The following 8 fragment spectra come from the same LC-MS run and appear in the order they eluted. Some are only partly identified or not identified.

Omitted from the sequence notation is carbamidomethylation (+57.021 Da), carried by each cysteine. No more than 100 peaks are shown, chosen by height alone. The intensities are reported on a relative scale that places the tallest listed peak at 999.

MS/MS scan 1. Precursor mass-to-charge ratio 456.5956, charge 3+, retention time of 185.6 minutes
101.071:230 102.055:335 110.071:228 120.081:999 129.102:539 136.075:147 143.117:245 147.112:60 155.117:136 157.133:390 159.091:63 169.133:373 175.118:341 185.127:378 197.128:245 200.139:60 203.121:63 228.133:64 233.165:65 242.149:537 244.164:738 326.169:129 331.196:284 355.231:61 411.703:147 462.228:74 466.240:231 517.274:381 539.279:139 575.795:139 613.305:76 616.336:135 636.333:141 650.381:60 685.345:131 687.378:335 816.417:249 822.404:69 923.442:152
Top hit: GAILPVEAVWSPK as its M+1 isotope
Confidence: confident
Fragment matches:
y(2): 244.164
y(1)-18: 129.102
b(3): 242.149
y(4): 517.274
y(6): 687.378
E immonium: 102.055
y(3): 331.196
y(7): 816.417
a(2): 101.071
y(5): 616.336
internal PVE: 326.169
W immonium: 159.091
b(4): 355.231
y(1): 147.112

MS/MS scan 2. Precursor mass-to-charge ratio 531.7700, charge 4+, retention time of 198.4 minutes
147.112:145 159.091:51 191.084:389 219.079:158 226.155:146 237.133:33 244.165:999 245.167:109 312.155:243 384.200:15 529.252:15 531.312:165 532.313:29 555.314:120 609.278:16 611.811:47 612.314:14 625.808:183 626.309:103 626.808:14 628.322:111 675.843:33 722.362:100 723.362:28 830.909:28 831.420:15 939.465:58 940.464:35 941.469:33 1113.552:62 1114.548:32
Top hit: SMVEWHGIPFFHVPVDPK as its M+2 isotope
Confidence: possible
Fragment matches:
y(2): 244.165
a(2): 191.084
internal PVD: 312.155
b(2): 219.079
y(2)-18: 226.155
y(1): 147.112
y(5): 555.314
internal PFFHV: 628.322
y(2) isotope: 245.167
W immonium: 159.091
internal HV: 237.133
internal FHV: 384.200
internal PFFH: 529.252

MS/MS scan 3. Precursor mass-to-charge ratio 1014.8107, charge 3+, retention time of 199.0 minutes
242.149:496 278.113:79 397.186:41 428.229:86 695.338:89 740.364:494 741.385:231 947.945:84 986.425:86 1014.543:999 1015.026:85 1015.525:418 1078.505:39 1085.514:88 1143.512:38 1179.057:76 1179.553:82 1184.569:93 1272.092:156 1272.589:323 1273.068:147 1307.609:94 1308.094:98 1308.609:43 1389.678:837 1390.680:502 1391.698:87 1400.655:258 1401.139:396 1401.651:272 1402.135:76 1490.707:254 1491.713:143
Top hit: IQWAGEAMFLGESGSGHVVVMDGPPEAGGR as its M+1 isotope
Confidence: probable
Fragment matches:
b(2): 242.149
y(8): 740.364
y(26)(2+) isotope: 1272.589
y(28)(2+): 1400.655
y(26)(2+): 1272.092
y(27)(2+): 1307.609
y(12): 1184.569
y(11): 1085.514
b(3): 428.229
y(10): 986.425
y(20)(2+): 947.945
y(24)(2+) isotope: 1179.553
y(24)(2+): 1179.057

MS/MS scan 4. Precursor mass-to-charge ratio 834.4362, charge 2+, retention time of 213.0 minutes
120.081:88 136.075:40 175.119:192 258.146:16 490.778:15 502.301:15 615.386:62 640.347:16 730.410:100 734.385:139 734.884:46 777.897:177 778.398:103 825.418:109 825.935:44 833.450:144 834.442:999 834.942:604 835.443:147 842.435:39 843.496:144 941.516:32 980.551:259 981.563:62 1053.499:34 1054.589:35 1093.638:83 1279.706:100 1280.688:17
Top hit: ISGMGELHLDILVDR
Confidence: possible
Also possible: ISGMGELHLDIIVDR (possible)
Fragment matches (first sequence):
parent(2+): 834.442
parent(2+) isotope: 834.942
y(8): 980.551
y(1): 175.119
y(14)(2+): 777.897
parent(2+) 2nd isotope: 835.443
y(7): 843.496
y(13)(2+): 734.385
y(14)(2+) isotope: 778.398
y(11): 1279.706
y(6): 730.410
y(9): 1093.638
y(5): 615.386
y(8) isotope: 981.563
y(13)(2+) isotope: 734.884
parent-17(2+): 825.935
b(10): 1053.499
b(12)(2+): 640.347
b(3): 258.146
y(4): 502.301
y(8)(2+): 490.778

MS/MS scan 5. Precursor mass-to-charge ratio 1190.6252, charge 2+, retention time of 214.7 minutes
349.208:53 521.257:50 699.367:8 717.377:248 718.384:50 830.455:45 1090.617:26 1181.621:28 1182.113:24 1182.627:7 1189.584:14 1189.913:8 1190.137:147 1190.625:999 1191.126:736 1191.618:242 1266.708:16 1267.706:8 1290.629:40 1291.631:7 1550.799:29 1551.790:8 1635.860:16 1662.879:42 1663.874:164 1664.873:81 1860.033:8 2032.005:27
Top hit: LRQEN[Deamidated]LLGSYDLFLPVGDTTK
Confidence: likely
Also possible: LRQ[Deamidated]ENLLGSYDLFLPVGDTTK (unlikely)
Fragment matches (first sequence):
parent(2+): 1190.625
parent(2+) isotope: 1191.126
y(7): 717.377
parent(2+) 2nd isotope: 1191.618
b(14): 1663.874
b(14) isotope: 1664.873
y(3): 349.208
y(7) isotope: 718.384
y(5): 521.257
y(8): 830.455
b(11): 1290.629
b(13): 1550.799
parent-18(2+): 1181.621
b(18): 2032.005
y(10): 1090.617
parent-18(2+) isotope: 1182.113
b(13) isotope: 1551.790
y(7)-18: 699.367
b(11) isotope: 1291.631

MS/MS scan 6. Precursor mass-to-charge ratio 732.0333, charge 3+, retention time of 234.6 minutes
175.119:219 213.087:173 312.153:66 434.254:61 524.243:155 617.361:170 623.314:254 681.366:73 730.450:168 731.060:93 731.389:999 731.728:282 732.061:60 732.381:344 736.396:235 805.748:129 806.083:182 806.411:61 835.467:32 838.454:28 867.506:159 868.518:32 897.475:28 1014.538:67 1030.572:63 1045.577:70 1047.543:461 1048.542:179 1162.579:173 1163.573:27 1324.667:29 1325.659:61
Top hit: NFSNEALAALDPDVIVFSDR as its M+1 isotope
Confidence: probable
Fragment matches:
y(9): 1047.543
y(5): 623.314
y(6): 736.396
y(1): 175.119
y(9) isotope: 1048.542
y(10): 1162.579
internal DP: 213.087
y(4): 524.243
internal PDV: 312.153
y(7): 835.467
y(10) isotope: 1163.573

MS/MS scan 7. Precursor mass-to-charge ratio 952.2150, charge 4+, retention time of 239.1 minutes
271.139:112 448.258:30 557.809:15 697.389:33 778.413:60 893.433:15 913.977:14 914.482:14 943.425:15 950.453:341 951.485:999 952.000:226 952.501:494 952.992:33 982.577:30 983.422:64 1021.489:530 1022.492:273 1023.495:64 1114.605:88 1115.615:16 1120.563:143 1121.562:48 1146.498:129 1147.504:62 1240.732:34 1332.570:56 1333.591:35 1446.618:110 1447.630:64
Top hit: AQALAELLSDTTERQQALADEQGDQVAGDFDDLIR as its M+3 isotope
Confidence: possible
Fragment matches:
y(9): 1021.489
y(8): 950.453
y(9) isotope: 1022.492
y(10): 1120.563
b(3): 271.139
y(9) 2nd isotope: 1023.495
y(6): 778.413
y(10) isotope: 1121.562
b(7): 697.389
y(7): 893.433
b(17)(2+) isotope: 914.482
b(17)(2+): 913.977

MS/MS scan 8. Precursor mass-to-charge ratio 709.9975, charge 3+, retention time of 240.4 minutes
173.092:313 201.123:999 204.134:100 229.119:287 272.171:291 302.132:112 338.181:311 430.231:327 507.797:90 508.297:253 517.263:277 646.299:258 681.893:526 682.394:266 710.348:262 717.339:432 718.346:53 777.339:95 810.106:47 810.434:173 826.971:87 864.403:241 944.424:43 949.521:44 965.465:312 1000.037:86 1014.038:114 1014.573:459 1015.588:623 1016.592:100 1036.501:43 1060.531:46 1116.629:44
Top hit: DLSDAELEAFATFAESPEGK as its M+1 isotope
Confidence: confident
Fragment matches:
a(2): 201.123
y(7): 717.339
y(4): 430.231
internal AT: 173.092
y(9): 965.465
b(2): 229.119
y(5): 517.263
y(6): 646.299
y(8): 864.403
y(2): 204.134
y(7) isotope: 718.346
b(9): 944.424
y(10): 1036.501

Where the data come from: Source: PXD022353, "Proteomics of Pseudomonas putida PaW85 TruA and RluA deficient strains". The material is from Pseudomonas putida KT2440. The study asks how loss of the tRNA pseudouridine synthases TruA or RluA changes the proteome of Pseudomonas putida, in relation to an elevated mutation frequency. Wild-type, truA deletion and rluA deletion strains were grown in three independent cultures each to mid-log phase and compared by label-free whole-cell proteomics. Recorded for this sample: strain: PaW85 (KT2440 isogenic); material: whole cells; genotype: rluA deletion; medium: M9 glucose + casamino acids; time: mid-log phase. The protein sample was treated with trypsin for digestion. MS/MS acquired on LTQ Orbitrap XL.